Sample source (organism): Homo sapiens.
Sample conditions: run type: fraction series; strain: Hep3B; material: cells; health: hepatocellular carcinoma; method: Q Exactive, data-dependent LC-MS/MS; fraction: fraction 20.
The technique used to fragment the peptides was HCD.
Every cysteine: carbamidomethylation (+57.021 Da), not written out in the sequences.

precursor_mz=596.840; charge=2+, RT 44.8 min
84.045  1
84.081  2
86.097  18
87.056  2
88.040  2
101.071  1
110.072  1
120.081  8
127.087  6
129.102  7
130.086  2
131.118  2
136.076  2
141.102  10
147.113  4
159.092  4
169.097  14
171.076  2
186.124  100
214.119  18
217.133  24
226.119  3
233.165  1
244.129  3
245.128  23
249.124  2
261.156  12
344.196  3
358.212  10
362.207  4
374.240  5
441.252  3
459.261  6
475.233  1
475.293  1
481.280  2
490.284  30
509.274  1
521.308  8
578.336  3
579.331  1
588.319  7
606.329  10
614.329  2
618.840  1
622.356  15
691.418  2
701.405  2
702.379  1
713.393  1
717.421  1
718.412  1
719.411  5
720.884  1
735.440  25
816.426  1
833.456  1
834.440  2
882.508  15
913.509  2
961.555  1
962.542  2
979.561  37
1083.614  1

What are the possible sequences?
NVPFLTFINK (prob. 0.99)

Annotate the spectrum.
[(147.113, "y1+"), (261.156, "y2+"), (374.240, "y3+"), (521.308, "y4+"), (622.356, "y5+"), (735.440, "y6+"), (882.508, "y7+"), (979.561, "y8+"), (490.284, "y8++"), (214.119, "b2+"), (129.102, "y1-H2O+"), (130.086, "y1-NH3+"), (244.129, "y2-NH3+"), (718.412, "y6-NH3+"), (961.555, "y8-H2O+"), (962.542, "y8-NH3+"), (481.280, "y8-H2O++"), (87.056, "a1+"), (186.124, "a2+"), (217.133, "PF-CO internal"), (245.128, "PF internal"), (249.124, "TF internal"), (344.196, "VPF internal"), (358.212, "PFL internal"), (362.207, "FLT internal"), (459.261, "PFLT internal"), (475.293, "LTFI internal"), (509.274, "FLTF internal"), (606.329, "PFLTF internal"), (719.411, "PFLTFI internal"), (84.081, "imm(K-NH3)"), (86.097, "imm(L/I)"), (120.081, "imm(F)")]

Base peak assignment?
Peak at m/z 186.124, assigned a2+: the first 2 residues (NV), charge 1+, minus CO.

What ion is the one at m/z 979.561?
Peak m/z 979.561 -> y8+: the last 8 residues (PFLTFINK), charge 1+.

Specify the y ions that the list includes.
y1, y2, y3, y4, y5, y6, y7 and y8.

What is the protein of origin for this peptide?
Elongation factor G, mitochondrial (GFM1, Q96RP9), residues 166 to 175.